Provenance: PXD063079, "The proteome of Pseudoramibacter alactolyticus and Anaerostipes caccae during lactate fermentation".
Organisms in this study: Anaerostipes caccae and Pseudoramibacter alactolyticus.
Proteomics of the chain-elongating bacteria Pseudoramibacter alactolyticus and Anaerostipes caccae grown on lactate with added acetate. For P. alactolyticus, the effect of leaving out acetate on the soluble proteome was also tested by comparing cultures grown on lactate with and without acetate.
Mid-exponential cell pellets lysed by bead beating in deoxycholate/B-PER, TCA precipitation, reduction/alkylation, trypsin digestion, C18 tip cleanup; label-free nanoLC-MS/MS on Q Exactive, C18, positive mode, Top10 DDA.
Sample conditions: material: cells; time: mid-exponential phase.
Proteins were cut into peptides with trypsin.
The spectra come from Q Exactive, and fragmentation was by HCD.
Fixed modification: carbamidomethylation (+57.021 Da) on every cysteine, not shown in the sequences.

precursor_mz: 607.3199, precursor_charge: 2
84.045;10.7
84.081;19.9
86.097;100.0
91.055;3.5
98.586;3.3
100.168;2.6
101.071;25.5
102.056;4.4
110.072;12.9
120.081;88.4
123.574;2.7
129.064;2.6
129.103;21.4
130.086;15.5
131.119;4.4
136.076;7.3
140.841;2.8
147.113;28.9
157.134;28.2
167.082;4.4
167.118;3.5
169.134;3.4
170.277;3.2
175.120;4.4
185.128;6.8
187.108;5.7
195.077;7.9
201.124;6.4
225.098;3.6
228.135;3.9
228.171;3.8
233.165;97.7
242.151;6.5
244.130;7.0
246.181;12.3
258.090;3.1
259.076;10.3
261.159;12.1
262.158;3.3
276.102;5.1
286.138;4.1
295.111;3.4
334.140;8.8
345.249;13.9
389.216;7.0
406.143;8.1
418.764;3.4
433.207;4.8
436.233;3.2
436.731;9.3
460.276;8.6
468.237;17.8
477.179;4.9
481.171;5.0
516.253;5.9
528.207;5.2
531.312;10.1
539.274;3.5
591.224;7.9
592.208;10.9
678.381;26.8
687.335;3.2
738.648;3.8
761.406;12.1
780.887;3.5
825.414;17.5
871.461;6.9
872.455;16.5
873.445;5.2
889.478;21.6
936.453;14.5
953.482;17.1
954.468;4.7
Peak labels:
- 147.113: y(1)
- 246.181: y(2)
- 345.249: y(3)
- 460.276: y(4)
- 531.312: y(5)
- 678.381: y(6)
- 825.414: y(7)
- 953.482: y(8)
- 261.159: b(2)
- 389.216: b(3)
- 129.103: y(1)-H2O
- 130.086: y(1)-NH3
- 228.171: y(2)-H2O
- 889.478: y(8)-CH4SO
- 936.453: y(8)-NH3
- 468.237: y(8)-H2O²⁺
- 233.165: a(2)
- 242.151: int. IQ
- 276.102: int. QM(ox)
- 286.138: int. ADV
- 295.111: int. M(ox)F
- 334.140: int. FAD
- 433.207: int. FADV
- 481.171: int. M(ox)FAD
- 84.045: imm(Q-NH3)
- 84.081: imm(K-NH3)
- 86.097: imm(L/I)
- 101.071: imm(Q)
- 120.081: imm(F)
Peptide matches:
* FIQM(ox)FADVVK	very high
Mods: oxidation on M4
Chemical formula: C57H88N12O15S
Theoretical neutral mass: 1212.6213 Da
Precursor mass error: +3.3 ppm
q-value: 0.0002
Neutral mass: 1212.625 Da